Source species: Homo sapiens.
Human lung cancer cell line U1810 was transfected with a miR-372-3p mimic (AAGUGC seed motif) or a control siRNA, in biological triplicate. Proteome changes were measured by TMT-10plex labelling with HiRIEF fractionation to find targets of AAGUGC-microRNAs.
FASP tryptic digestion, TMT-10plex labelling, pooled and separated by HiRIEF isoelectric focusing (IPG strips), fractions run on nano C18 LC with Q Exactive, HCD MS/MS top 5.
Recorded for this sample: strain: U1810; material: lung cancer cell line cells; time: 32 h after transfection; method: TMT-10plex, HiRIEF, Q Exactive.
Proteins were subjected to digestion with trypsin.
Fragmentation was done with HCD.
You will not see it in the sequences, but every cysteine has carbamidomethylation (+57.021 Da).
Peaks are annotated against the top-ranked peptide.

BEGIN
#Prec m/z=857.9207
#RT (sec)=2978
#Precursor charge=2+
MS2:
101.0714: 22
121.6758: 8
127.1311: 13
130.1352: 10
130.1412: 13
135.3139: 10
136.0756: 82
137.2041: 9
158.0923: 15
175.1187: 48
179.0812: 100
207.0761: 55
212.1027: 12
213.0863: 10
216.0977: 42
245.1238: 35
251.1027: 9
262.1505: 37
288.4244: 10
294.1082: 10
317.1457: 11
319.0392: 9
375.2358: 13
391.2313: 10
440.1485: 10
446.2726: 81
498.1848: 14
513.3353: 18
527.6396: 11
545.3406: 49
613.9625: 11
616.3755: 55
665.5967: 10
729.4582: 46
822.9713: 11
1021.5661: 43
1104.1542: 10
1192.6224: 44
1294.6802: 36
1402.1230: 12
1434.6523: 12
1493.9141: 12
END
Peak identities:
y1 +R 175.1187
y2 +S 262.1505
y3 +L 375.2358
y4 +A 446.2726
y5 +V 545.3406
y6 +A 616.3755
y7 +L 729.4582
y9 +YE 1021.5661
y11 +GN 1192.6224
b1 +[+43.0058]-Y 207.0761
b2 +S 294.1082
y1-NH3 158.0923
y2-NH3 245.1238
a1 179.0812
internal-SQ 216.0977
internal-SQT 317.1457
imm. Q 101.0714
imm. Y 136.0756
Best hit: [+43.0058]-YSQTGNYELAVALSR
Posterior probability: 99%
Formula: C74H115N21O26
Calculated mass: 1713.8322 Da
Explained intensity: 73%
Protein match: Dolichyl-diphosphooligosaccharide--protein glycosyltransferase 48 kDa subunit (DDOST, P39656)
Taxon: Homo sapiens
Neutral mass: 1713.827 Da
Order taken from the database: Q3-T4, G5-N6, Y7-E8